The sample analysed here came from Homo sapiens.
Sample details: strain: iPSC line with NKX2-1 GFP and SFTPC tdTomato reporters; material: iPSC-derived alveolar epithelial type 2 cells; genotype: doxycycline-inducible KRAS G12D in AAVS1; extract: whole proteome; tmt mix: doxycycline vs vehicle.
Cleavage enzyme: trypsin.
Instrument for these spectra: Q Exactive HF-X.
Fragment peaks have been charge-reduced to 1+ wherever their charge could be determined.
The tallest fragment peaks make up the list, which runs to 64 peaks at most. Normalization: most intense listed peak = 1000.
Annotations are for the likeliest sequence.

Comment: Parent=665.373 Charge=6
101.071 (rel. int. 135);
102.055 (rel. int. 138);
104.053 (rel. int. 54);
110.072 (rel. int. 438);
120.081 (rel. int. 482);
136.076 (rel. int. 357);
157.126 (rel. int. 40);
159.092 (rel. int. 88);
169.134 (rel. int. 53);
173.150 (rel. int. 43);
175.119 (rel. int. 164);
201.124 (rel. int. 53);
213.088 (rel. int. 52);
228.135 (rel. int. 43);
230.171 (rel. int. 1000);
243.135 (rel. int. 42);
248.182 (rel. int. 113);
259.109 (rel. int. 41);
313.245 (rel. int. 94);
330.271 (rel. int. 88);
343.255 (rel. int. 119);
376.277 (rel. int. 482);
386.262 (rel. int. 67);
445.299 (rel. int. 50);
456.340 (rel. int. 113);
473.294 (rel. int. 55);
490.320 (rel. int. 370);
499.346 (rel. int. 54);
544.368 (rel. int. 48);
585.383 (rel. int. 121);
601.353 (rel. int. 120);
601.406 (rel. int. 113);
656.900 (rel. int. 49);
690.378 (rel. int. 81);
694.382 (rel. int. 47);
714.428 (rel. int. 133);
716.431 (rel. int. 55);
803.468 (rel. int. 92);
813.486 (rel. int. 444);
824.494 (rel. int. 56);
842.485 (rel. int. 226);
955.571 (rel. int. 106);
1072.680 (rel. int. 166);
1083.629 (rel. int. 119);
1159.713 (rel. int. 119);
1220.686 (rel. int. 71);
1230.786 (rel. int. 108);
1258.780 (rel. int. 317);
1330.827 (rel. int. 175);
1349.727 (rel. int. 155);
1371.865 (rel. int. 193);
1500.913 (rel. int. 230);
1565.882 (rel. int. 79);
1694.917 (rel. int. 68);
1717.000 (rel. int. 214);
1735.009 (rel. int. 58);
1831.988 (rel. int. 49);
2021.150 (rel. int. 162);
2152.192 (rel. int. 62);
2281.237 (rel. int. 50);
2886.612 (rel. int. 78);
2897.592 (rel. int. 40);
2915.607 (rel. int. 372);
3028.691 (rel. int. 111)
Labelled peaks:
101.07 → Q immonium
102.06 → E immonium
104.05 → M immonium
110.07 → H immonium
120.08 → F immonium
230.17 → tag ion
343.26 → b1+
376.28 → y1+
456.34 → b2+
473.29 → y2-NH3+
490.32 → y2+
585.38 → b3+
601.35 → y3-NH3+
690.38 → int. SNK[TMT6plex]M
714.43 → b4+
842.49 → b5+
955.57 → b6+
1083.63 → b7+
1220.69 → b8+
1349.73 → b9+
2021.15 → b13+
2152.19 → b14+
2281.24 → b15+
2897.59 → b18-NH3+
Likeliest peptide: [TMT6plex]-LLEEQLQHEISNK[TMT6plex]MEEFK[TMT6plex]ILNDQNK[TMT6plex]
Conf.: firm, 99%
Mods: a TMT 6/10/11-plex tag on the N-terminus, a TMT 6/10/11-plex tag on K13, a TMT 6/10/11-plex tag on K18 and a TMT 6/10/11-plex tag on K25 | Matched intensity: 51% | From protein: Kinectin (KTN1, Q86UP2) | Taxon: Homo sapiens